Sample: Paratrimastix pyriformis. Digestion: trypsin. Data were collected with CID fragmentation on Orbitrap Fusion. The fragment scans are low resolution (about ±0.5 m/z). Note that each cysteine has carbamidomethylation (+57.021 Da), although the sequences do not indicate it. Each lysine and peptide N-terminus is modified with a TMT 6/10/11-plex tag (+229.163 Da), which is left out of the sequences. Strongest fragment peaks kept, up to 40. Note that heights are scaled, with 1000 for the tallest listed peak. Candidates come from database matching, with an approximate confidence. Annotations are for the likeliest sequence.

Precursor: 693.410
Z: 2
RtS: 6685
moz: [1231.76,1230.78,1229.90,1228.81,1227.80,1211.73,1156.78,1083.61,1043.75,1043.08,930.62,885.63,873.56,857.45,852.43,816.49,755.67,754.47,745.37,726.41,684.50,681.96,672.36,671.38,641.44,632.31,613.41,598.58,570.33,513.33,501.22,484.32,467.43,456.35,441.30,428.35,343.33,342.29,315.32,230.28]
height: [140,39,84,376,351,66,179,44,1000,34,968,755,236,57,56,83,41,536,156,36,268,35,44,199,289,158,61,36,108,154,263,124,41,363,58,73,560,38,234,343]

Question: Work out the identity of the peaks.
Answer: 501.22 y5, 632.31 y6 +M, 745.37 y7 +L, 816.49 y8 +A, 873.56 y9 +G, 930.62 y10 +G, 1043.75 y11 +L, 343.33 b1 +L, 456.35 b2 +L, 513.33 b3 +G, 570.33 b4 +G, 641.44 b5 +A, 754.47 b6 +L, 885.63 b7 +M, 1083.61 b9 +PT, 1211.73 b11 +AG, 484.32 y5-NH3, 315.32 a1, 428.35 a2, 613.41 a5, 726.41 a6, 857.45 a7, 684.50 precursor-H2O++

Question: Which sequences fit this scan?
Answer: LLGGALMPTAGR, very strong, 99%

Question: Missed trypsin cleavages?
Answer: No, none.

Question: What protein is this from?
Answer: protein disulfide-isomerase (PAPYR_5846, A0ABQ8UI21), residues 252 to 263.

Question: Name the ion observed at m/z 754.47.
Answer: m/z 754.47 is due to b6, that is, the first 6 residues (LLGGAL), charge 1+.

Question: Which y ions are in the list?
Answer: y5, y6, y7, y8, y9, y10 and y11.